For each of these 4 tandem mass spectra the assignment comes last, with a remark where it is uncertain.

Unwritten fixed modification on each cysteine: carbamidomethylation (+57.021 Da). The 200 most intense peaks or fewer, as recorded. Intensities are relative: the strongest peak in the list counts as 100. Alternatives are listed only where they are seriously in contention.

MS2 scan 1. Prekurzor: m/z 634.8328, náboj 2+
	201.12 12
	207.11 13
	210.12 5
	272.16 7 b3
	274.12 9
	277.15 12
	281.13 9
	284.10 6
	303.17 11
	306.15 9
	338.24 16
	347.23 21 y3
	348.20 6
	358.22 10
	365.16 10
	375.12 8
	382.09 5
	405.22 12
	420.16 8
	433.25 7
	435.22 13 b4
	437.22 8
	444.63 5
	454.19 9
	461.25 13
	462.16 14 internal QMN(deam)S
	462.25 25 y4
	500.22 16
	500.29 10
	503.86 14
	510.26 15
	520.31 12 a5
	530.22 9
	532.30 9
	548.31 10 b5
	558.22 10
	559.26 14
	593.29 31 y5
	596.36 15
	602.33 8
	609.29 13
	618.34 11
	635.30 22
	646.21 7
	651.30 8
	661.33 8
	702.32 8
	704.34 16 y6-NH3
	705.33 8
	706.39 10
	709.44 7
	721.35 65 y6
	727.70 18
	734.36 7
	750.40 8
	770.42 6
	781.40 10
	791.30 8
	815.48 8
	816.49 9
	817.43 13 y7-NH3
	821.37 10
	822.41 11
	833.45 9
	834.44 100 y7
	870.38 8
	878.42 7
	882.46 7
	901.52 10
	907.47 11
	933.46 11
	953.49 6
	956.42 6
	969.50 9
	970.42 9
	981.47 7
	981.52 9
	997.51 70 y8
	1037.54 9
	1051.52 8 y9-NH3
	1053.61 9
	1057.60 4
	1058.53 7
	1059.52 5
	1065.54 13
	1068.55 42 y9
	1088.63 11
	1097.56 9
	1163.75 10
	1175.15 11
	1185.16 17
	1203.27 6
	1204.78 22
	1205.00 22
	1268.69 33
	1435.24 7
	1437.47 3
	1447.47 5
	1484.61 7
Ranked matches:
1) SIAYLQMN(deam)SLK: 99%
Molecular formula: C56H93N13O18S
Bonds covered: 7 of 10
From protein: Immunoglobulin heavy variable 3-49 (IGHV3-49, A0A0A0MS15)
Protein positions: 98-108

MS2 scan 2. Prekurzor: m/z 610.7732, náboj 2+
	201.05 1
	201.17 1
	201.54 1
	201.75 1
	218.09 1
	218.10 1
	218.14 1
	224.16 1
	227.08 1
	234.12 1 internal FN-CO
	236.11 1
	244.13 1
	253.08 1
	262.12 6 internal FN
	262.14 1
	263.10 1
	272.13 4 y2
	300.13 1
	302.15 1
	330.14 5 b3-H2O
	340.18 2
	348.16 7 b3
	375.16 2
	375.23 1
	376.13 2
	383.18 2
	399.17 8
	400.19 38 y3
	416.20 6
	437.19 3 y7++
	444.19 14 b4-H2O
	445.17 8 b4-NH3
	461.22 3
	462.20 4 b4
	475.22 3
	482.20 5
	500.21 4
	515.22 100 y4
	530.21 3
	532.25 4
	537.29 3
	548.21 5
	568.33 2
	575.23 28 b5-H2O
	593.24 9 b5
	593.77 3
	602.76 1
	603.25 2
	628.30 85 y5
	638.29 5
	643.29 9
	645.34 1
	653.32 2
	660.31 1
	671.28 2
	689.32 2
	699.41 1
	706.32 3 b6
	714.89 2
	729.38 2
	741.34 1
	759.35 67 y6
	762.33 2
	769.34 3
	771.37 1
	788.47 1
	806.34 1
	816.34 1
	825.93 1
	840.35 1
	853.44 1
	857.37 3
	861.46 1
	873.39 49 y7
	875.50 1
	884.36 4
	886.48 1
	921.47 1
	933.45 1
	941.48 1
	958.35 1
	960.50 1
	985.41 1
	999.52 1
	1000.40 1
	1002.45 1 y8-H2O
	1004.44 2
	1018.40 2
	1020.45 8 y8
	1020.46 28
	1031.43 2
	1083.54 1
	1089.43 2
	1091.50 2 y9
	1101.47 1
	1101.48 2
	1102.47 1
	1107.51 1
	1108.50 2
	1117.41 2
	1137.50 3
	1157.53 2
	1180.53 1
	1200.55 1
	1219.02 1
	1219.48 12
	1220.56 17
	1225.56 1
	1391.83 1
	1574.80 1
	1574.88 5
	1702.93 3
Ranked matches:
1) EAFNMIDQN(-nh3)R: 60%
2) EAFNMIDQ(-nh3)NR: 15%

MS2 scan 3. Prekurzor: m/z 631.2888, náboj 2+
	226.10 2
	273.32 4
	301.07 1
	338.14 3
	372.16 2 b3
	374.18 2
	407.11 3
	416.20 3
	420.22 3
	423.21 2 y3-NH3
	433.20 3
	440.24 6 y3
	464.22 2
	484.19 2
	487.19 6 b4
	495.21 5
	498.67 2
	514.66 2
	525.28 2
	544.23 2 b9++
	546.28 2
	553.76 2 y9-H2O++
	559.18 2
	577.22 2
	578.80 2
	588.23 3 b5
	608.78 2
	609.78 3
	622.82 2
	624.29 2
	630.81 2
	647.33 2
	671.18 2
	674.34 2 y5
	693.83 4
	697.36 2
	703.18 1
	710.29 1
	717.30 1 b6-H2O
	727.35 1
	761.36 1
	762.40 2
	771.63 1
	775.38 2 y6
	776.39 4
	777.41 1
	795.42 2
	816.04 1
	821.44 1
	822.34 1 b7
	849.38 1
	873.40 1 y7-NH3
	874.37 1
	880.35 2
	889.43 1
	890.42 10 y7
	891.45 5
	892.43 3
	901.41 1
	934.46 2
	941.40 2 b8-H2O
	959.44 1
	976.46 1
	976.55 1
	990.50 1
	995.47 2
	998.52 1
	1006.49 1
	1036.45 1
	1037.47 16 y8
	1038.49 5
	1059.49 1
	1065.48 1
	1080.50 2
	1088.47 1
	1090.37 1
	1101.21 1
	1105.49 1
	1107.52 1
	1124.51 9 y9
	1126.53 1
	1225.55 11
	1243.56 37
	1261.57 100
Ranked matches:
1) HSFDTFSHQR: 99%
Molecular formula: C55H76N18O17
Bonds covered: 7 of 9
From protein: Aldehyde dehydrogenase family 3 member A2 (ALDH3A2, P51648)
Protein positions: 414-423

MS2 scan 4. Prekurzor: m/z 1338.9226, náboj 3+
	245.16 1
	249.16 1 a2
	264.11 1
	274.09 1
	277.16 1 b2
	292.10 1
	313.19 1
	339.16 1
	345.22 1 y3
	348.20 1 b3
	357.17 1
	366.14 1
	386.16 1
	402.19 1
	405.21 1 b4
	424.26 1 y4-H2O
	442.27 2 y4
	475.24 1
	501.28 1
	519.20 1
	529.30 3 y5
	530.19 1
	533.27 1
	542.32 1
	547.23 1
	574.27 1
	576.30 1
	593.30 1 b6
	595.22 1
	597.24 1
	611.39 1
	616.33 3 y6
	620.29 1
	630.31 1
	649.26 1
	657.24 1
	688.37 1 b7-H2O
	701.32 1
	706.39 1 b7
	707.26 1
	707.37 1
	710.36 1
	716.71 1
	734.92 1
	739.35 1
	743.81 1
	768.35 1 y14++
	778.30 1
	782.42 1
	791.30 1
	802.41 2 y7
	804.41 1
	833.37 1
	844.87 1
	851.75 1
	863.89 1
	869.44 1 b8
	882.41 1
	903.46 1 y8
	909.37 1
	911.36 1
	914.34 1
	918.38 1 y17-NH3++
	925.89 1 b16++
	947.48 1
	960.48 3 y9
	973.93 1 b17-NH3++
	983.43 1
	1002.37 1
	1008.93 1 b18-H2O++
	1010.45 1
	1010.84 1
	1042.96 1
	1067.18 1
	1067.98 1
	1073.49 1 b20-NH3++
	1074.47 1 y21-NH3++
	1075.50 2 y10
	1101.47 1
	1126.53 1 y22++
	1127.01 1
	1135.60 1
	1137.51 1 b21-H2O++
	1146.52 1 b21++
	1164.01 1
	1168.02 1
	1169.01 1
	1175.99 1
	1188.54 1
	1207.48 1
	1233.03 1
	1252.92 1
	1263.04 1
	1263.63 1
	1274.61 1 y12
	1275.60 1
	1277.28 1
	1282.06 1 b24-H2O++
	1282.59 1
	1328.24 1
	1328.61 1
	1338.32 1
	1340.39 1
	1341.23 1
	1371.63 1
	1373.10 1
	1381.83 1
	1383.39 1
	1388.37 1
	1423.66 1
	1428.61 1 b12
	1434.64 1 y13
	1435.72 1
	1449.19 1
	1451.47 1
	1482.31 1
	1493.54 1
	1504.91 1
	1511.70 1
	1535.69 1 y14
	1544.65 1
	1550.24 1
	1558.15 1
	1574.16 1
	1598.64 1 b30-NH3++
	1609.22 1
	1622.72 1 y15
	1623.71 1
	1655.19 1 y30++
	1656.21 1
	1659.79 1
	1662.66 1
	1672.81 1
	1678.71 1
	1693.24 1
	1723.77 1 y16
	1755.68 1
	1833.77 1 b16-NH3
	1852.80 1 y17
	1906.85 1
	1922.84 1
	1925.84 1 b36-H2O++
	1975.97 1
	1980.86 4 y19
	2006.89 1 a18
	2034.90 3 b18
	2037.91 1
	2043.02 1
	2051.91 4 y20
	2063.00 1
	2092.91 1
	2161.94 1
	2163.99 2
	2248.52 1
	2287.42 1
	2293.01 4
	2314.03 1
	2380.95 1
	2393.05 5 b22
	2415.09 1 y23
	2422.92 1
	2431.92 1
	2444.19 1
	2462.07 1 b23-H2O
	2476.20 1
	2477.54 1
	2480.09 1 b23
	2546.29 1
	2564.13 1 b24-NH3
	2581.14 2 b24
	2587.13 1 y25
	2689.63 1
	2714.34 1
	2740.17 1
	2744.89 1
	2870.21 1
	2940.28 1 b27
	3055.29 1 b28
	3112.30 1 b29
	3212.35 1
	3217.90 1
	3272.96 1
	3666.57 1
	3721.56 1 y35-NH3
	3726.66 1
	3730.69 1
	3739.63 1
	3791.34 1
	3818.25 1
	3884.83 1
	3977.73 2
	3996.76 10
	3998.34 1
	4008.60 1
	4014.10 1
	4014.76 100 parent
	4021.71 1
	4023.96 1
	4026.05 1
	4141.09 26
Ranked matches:
1) YLAGSTIYFHCDN(deam)GYSLAGAETSTCQADGTWSSPTPK: 70%

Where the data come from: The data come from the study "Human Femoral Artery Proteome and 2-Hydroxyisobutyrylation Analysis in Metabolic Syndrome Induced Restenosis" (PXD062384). The sample was sourced from Homo sapiens. The digestion used trypsin. The instrument in this experiment was timsTOF Pro. Fragments with a clear isotope pattern were recalculated as singly charged ions.